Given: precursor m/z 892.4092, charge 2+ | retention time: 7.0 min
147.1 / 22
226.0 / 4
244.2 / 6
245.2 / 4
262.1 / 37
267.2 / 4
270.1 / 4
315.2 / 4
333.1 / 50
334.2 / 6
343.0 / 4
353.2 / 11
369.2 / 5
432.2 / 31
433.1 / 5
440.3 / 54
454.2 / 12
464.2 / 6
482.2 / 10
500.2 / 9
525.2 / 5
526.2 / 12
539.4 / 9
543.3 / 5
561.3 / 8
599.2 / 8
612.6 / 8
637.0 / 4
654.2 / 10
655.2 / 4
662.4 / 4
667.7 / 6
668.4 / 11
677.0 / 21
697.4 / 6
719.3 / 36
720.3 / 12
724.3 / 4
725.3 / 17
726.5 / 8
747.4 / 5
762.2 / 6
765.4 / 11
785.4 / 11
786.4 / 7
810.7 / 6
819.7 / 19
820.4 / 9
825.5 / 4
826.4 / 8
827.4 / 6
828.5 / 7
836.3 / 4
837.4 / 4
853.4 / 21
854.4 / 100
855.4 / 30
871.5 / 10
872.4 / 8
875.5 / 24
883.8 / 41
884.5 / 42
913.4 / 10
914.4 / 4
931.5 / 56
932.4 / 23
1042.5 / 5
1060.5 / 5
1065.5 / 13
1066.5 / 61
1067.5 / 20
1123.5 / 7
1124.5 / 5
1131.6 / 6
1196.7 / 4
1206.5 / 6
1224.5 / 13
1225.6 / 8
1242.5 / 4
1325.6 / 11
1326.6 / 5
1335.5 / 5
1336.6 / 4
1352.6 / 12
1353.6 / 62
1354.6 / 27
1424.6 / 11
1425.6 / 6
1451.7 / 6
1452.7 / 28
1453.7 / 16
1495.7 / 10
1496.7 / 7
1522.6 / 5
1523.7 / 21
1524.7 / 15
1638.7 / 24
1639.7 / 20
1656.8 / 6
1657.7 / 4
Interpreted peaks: y1 = 147.1 | y2-H2O = 244.2 | y2 = 262.1 | b2-H2O = 267.2 | y3-H2O = 315.2 | y3 = 333.1 | y4 = 432.2 | y4 M+1 = 433.1 | b4-H2O = 525.2 | b4-NH3 = 526.2 | y5 = 561.3 | b5-NH3 = 654.2 | b5-NH3 M+1 = 655.2 | y6 = 662.4 | b12 2+ or y13-H2O 2+ = 677.0 | y7 = 719.3 | y7 M+1 = 720.3 | b6-H2O = 724.3 | b6-NH3 = 725.3 | b6-NH3 M+1 = 726.5 | a7 = 825.5 | y15 2+ = 828.5 | b7-NH3 = 836.3 | b7 = 853.4 | precursor-H2O 2+ = 883.8 | y9-H2O = 913.4 | y9 = 931.5 | y10 = 1042.5 | b9 = 1065.5 | b11-NH3 = 1206.5 | y12-NH3 = 1224.5 | y12-NH3 M+1 = 1225.6 | b12-NH3 = 1335.5 | b12-NH3 M+1 = 1336.6 | b12 or y13-H2O = 1352.6 | y13-NH3 = 1353.6 | y13-NH3 M+1 = 1354.6 | b13 = 1451.7 | b14 = 1522.6 | y15-NH3 = 1638.7 | y15-NH3 M+1 = 1639.7
Call: QREEQAE[Dehydrated]PDGTEVADK [weak, 60%] or QREE[Dehydrated]QAEPDGTEVADK [very weak, 10%] or QRE[Dehydrated]EQAEPDGTEVADK [very weak, 10%]
The fragments leave the site open.
Precursor neutral mass: 1782.804 Da

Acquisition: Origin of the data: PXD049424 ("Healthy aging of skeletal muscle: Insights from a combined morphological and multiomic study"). organism=Homo sapiens. Sample details: material: skeletal muscle biopsy; clinical group: healthy (no neuromuscular disorder); extract: whole tissue protein lysate, tryptic digest. Peptides were produced with trypsin as the protease. Tandem mass spectra were obtained on Orbitrap Fusion Lumos by means of HCD fragmentation. The fragment scans are low resolution (about ±0.5 m/z).